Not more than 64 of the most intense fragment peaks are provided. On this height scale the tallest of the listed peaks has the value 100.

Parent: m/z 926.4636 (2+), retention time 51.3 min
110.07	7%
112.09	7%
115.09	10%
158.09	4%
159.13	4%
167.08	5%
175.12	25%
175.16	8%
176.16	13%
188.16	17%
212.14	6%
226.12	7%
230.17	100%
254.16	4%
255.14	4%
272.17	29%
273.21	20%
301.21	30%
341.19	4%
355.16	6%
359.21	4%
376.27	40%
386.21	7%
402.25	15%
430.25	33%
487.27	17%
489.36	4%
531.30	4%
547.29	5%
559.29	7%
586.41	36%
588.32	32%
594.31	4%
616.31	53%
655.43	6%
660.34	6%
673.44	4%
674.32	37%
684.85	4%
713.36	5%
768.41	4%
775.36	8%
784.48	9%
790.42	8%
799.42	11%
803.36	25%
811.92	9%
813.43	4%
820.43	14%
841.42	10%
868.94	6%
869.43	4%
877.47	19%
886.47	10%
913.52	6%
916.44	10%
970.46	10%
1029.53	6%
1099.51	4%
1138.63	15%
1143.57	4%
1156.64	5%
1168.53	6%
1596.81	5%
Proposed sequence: [+229.1629]-AEGEPQEES[+79.9663]PLK[+229.1629]
Certainty: 99%
Next best: none in contention
Modified residues: a TMT 6/10/11-plex tag on the N-terminus, phosphorylation on S9 and a TMT 6/10/11-plex tag on K12
Formula: C71[13C]8H129N16[15N]2O30P
Monoisotopic mass: 1850.9069 Da
Error: +3.1 ppm
Matched intensity: 62%
Bonds covered: 11 of 11
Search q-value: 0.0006
Protein match: Bcl-2-associated transcription factor 1 (BCLAF1, Q9NYF8)
Protein positions: 169-180
Taxon: Homo sapiens
Order not fixed by the main ion series: none
Ion assignments:
226.12: internal-PQ
230.17: cleaved tag
273.21: a1
301.21: b1
355.16: internal-EPQ
376.27: y1
402.25: a2
430.25: b2
487.27: b3
489.36: y2
586.41: y3
588.32: a4
616.31: b4
655.43: y4-H3PO4
674.32: y9-H2O²⁺
713.36: b5
784.48: y5-H3PO4
813.43: a6
841.42: b6
877.47: p-H3PO4²⁺
913.52: y6-H3PO4
970.46: b7
1099.51: b8
1138.63: y8-H3PO4
1168.53: b9-H3PO4

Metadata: This one is from Homo sapiens. The sample: strain: KKU-100; material: biliary tract cancer cells; extract: IMAC phosphopeptide enrichment. Cleaved with trypsin. Tandem mass spectra were obtained on Q Exactive.